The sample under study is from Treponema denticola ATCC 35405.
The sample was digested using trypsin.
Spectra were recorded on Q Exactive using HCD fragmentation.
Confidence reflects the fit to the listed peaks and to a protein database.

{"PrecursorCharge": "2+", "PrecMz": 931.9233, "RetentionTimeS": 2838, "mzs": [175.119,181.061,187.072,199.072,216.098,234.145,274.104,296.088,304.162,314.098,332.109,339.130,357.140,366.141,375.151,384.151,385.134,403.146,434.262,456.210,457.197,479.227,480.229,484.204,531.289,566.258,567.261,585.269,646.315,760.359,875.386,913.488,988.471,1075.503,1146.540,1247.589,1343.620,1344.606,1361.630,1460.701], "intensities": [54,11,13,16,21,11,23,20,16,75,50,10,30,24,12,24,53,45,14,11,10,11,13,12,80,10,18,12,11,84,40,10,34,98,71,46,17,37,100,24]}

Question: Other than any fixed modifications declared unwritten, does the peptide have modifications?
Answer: No, nothing to report.

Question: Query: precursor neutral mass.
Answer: The m/z less the proton mass (1.00728), all multiplied by 2, is 1861.832 Da.

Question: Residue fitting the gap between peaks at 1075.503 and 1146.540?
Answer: The interval measures 71.037 and matches alanine (A), residue mass 71.037.

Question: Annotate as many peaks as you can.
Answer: y1 = 175.119; internal DA = 187.072; b2-H2O = 199.072; internal NT = 216.098; internal SDA = 274.104; y2 = 304.162; b3-H2O = 314.098; b3 = 332.109; a4 = 375.151; b4-H2O = 385.134; b4 = 403.146; b5-H2O = 484.204; y4 = 531.289; y5 = 646.315; y6 = 760.359; y9 = 1075.503; y10 = 1146.540; y11 = 1247.589; y12-H2O = 1343.620; y12-NH3 = 1344.606; y12 = 1361.630; y13 = 1460.701

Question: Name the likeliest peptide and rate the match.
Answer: ESDAVNTASLDNDNIER
Posterior probability: 0.99
Competing matches: none in contention